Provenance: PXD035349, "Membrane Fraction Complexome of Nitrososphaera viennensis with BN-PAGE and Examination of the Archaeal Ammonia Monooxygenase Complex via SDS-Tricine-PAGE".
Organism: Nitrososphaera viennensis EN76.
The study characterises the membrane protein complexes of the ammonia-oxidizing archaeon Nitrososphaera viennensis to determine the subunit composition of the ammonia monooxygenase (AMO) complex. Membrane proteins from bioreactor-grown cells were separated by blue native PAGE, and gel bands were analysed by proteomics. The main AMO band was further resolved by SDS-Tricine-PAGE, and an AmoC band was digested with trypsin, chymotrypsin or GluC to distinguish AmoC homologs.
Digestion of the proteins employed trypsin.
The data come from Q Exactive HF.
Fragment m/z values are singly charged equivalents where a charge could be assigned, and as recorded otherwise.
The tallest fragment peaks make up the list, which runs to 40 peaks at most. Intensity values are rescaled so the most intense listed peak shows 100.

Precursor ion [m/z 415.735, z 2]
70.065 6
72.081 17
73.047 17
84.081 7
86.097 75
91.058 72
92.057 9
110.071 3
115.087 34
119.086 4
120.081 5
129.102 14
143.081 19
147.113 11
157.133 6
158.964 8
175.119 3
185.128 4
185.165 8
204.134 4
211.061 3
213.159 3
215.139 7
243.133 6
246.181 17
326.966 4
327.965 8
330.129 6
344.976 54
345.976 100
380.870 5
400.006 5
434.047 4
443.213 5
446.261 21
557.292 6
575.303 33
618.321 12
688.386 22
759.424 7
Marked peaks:
  147.113 y1+
  246.181 y2+
  446.261 y4+
  575.303 y5+
  688.386 y6+
  759.424 y7+
  143.081 b2+
  129.102 y1-H2O+
  557.292 y5-H2O+
  115.087 a2+
  330.129 int(EAE)
  443.213 int(IEAE)
  72.081 immonium V
  84.081 immonium K-NH3
  86.097 immonium L/I
Top candidate: AAIEAEVK
Estimated probability: 0.99
Formula: C36H63N9O13
Bonds covered: 6 of 7
Species: Nitrososphaera viennensis
Precursor neutral mass: 829.455 Da
Order taken from the database: A5-E6